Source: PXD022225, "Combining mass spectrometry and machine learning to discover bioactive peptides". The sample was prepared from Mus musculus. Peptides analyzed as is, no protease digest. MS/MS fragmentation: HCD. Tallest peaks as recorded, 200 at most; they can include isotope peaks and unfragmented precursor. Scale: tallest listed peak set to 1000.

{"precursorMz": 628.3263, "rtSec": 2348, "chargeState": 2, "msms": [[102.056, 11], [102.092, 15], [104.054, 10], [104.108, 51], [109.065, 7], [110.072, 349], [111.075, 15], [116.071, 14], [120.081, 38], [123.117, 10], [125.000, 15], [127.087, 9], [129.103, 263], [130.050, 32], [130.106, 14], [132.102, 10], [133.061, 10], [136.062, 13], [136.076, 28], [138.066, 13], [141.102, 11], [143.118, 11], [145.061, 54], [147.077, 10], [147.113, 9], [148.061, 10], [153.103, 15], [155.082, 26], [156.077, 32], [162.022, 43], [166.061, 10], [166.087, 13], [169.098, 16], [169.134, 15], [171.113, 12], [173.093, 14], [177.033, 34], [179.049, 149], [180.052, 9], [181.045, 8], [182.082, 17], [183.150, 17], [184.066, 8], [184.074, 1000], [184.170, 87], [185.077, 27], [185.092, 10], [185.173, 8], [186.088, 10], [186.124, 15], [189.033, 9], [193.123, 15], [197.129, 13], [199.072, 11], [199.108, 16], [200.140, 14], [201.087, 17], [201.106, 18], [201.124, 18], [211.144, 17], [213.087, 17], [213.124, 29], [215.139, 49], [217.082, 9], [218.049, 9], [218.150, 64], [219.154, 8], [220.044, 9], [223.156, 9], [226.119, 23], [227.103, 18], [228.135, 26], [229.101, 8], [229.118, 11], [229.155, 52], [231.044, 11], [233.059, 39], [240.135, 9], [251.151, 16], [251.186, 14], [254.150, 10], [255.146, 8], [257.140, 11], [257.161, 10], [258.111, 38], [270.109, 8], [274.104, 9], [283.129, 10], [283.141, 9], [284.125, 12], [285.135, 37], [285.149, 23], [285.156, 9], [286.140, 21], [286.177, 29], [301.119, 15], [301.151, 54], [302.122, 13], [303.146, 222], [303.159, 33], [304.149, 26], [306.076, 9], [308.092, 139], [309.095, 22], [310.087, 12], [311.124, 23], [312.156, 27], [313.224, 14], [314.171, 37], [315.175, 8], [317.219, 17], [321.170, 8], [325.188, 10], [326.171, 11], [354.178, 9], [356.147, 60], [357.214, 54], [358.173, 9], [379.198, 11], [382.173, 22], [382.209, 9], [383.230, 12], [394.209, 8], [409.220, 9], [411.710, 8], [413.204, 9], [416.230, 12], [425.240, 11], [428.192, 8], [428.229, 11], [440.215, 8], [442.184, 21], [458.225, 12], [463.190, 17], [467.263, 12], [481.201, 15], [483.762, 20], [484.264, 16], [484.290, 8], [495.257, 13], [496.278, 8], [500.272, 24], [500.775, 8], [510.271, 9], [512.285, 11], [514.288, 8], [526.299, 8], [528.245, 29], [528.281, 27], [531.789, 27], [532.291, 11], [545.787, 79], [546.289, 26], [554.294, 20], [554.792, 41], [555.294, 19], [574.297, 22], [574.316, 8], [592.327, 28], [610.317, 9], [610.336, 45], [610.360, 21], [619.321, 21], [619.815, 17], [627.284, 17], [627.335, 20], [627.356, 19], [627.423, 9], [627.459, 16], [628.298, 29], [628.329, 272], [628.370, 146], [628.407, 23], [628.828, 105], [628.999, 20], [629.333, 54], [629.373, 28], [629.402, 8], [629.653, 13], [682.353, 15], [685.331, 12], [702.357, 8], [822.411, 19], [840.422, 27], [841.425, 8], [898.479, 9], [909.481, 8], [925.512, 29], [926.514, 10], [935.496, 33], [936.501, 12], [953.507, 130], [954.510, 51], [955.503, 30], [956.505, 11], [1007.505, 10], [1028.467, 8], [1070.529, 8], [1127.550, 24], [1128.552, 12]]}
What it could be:
  KGDGPVQGTIHF | 0.99
Mods: none
Calculated mass: 1254.6357 Da
Mass error: +1.9 ppm
Explained intensity: 30%
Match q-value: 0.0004
Measured neutral mass: 1254.638 Da
Annotation: y1 at 166.087, y2 at 303.146, y3 at 416.230, y5 at 574.297, y6 at 702.357, y8 at 898.479, y10 at 1070.529, y11 at 1127.550, b2 at 186.124, b3 at 301.151, b4 at 358.173, b6 at 554.294, b7 at 682.353, b9 at 840.422, b10 at 953.507, b11^2+ at 545.787, y2-H2O at 285.135, y6-NH3 at 685.331, b2-NH3 at 169.098, b3-H2O at 283.141, b3-NH3 at 284.125, b9-H2O at 822.411, b9-H2O^2+ at 411.710, b10-H2O at 935.496, a6 at 526.299, a10 at 925.512, precursor-H2O^2+ at 619.321, precursor-NH3^2+ at 619.815, precursor^2+ at 628.329, internal GPV at 254.150, internal DGP at 270.109, internal VQG at 285.156, internal PVQ at 325.188, internal GPVQ at 382.209, internal GTIH at 409.220, imm(H) at 110.072, imm(F) at 120.081, imm(H) isotope at 111.075, y2 isotope at 304.149, b11^2+ isotope at 546.289, precursor^2+ isotope at 628.828, precursor^2+ 2nd isotope at 629.333, b9 isotope at 841.425, a10 isotope at 926.514, b10-H2O isotope at 936.501, b10 isotope at 954.510, y11 isotope at 1128.552